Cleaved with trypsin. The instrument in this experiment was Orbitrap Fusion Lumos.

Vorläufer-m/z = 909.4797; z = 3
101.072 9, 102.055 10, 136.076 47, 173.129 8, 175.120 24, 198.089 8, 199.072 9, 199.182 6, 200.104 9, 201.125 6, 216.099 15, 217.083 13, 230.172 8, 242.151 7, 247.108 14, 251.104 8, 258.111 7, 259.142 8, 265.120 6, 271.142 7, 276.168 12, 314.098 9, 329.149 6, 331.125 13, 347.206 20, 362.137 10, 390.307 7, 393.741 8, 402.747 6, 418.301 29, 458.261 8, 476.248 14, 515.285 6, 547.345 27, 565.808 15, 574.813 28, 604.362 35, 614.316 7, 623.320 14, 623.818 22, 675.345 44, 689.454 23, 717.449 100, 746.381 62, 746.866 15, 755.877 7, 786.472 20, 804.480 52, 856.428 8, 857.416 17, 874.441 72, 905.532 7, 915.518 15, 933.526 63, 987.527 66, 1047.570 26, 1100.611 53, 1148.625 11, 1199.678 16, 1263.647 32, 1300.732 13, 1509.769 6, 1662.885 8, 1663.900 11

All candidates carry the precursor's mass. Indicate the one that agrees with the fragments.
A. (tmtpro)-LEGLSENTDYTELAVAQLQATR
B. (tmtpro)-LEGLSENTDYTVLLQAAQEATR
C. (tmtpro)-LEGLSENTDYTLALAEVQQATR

Candidate B: (tmtpro)-LEGLSENTDYTVLLQAAQEATR. b and y ions that find a matching peak: 14 for A, 20 for B and 14 for C.

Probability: 0.99
Ion assignments: 101.072 (imm. Q), 102.055 (imm. E), 136.076 (imm. Y), 173.129 (internal LS-CO), 175.120 (y1), 198.089 (internal NT-H2O), 199.072 (internal SE-H2O), 200.104 (internal QA), 201.125 (internal LS), 216.099 (internal NT), 217.083 (internal SE), 242.151 (internal LQ), 247.108 (internal YT-H2O), 258.111 (internal QE), 259.142 (y2-NH3), 265.120 (internal YT), 271.142 (internal QAA), 276.168 (y2), 329.149 (internal AQE), 331.125 (internal SEN), 347.206 (y3), 390.307 (a1), 418.301 (b1), 476.248 (y4), 547.345 (b2), 604.362 (b3), 675.345 (y6), 689.454 (a4), 717.449 (b4), 746.381 (y7), 786.472 (b5-H2O), 804.480 (b5), 856.428 (y8-H2O), 857.416 (y8-NH3), 874.441 (y8), 905.532 (a6), 915.518 (b6-H2O), 933.526 (b6), 987.527 (y9), 1047.570 (b7), 1100.611 (y10), 1148.625 (b8), 1199.678 (y11), 1263.647 (b9), 1300.732 (y12)